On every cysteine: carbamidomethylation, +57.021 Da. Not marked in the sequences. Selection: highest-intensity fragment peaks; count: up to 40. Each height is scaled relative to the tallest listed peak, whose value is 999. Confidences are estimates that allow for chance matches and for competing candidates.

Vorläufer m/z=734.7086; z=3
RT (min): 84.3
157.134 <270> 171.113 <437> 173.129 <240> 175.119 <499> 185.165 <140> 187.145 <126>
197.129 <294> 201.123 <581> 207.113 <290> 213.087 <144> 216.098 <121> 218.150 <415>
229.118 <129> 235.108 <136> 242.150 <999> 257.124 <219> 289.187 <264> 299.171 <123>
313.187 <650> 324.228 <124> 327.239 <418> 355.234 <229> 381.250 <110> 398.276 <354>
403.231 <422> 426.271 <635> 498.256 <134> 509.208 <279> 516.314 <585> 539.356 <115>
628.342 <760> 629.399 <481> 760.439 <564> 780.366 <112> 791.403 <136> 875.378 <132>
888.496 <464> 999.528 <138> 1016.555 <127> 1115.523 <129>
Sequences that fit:
  LGAIALGSDDSDAQQMLLNAAK (prob. 99%)
PTMs: none; Molecular formula: C92H156N26O34S; Theoretical neutral mass: 2201.0998 Da; Intensity explained: 67%; Bond coverage: 14 of 21; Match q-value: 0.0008; Order not fixed by the main ion series: L1-G2, G7-D12, A21-K22
Fragment matches: {"b(2)": 171.113, "y(2)-NH3": 201.123, "y(2)": 218.150, "b(3)": 242.150, "internal QQ": 257.124, "y(3)": 289.187, "internal LNA": 299.171, "internal GAIA": 313.187, "a(4)": 327.239, "b(4)": 355.234, "a(5)": 398.276, "y(4)": 403.231, "b(5)": 426.271, "y(5)": 516.314, "b(6)": 539.356, "y(6)": 629.399, "y(7)": 760.439, "y(8)": 888.496, "y(9)-NH3": 999.528, "y(9)": 1016.555, "b(12)": 1115.523}

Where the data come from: Proteolytic enzyme: trypsin. The data come from Q Exactive.